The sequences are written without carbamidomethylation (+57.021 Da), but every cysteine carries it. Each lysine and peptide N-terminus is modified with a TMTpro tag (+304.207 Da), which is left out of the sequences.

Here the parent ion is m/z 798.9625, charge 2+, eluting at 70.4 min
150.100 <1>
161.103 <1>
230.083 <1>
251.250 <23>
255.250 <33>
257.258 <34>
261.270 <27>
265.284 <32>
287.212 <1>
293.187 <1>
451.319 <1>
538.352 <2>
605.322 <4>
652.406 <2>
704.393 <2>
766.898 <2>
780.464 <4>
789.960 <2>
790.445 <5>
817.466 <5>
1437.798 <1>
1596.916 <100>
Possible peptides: {"ANDVIQNSK": 0.90}
Calculated mass: 1595.9128 Da; Mass error: -1.5 ppm; Intensity explained: 44%; Bonds covered: 6 of 8; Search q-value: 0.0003; Measured neutral mass: 1595.910 Da; Cleavage: one end was not made by the enzyme
Matched peaks: y1 at 451.32, y2 at 538.35, b3 at 605.32, y3 at 652.41, b4 at 704.39, y4 at 780.46, parent-H2O++ at 789.96, parent-NH3++ at 790.45, b5 at 817.47, parent at 1596.92

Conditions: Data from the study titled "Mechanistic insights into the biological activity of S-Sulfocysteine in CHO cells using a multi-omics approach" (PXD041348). Source organism: Cricetulus griseus. For digestion, trypsin was used. Data were collected on timsTOF Pro.